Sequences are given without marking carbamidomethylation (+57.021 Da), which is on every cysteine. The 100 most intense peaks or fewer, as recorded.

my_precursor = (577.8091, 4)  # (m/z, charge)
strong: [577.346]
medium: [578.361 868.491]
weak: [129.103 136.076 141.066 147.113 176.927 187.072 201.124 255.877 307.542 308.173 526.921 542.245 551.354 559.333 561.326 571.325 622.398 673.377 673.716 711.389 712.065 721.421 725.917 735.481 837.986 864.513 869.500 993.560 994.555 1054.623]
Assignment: TDLEMQIENLKEELAYLKK, 0.90
Precursor mass error: +1.8 ppm
Observed mass: 2307.207 Da
Stretches of unproven order: T1-L10, Y16-K18
What each peak is:
  129.103 y1-H2O
  136.076 imm Y
  147.113 y1
  551.354 y4
  561.326 y9++
  622.398 y5
  735.481 y6
  864.513 y7
  993.560 y8
  994.555 y8 iso1

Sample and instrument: Organism: Rattus norvegicus. Protease: trypsin. Fragmentation by HCD; spectra measured on Orbitrap Exploris 480.